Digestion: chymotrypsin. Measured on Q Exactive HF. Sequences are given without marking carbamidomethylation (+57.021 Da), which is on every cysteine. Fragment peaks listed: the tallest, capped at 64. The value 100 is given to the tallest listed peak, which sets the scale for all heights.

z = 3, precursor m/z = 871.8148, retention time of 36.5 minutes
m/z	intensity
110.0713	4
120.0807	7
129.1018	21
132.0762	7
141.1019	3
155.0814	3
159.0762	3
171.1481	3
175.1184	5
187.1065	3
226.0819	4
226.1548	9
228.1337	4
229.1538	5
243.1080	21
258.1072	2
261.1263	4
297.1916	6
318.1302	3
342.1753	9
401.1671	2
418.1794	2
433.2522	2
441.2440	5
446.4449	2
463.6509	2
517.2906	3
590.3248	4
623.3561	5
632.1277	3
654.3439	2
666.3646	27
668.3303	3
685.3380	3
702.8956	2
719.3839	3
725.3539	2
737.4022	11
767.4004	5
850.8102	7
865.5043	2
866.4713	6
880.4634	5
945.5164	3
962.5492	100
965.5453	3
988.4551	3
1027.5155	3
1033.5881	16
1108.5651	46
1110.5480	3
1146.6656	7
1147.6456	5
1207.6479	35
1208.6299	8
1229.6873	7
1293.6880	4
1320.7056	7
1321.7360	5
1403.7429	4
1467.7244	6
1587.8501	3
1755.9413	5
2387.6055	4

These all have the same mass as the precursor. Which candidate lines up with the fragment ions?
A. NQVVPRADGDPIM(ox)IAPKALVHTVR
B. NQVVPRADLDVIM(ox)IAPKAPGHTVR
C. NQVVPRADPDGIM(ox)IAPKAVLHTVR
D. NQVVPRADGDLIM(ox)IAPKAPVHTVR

Answer: B

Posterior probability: 0.99
Peak identities: 962.5492 [y9]; 1108.5651 [b10]; 1207.6479 [b11]; 666.3646 [y6]; 243.1080 [b2]; 1033.5881 [y10]; 737.4022 [y7]; 226.1548 [int PK]; 342.1753 [b3]; 1320.7056 [b12]; 1146.6656 [y11]; 297.1916 [int APK]; 880.4634 [b8]; 175.1184 [y1]; 441.2440 [b4]; 226.0819 [b2-NH3]; 261.1263 [int IM(ox)]; 110.0713 [imm(H)]; 1293.6880 [y12]; 228.1337 [int QV]; 517.2906 [y10 2+]; 945.5164 [y9-NH3]; 668.3303 [int PRADLD]; 155.0814 [int PG]; 719.3839 [y7-H2O]; 865.5043 [y8]; 433.2522 [y8 2+]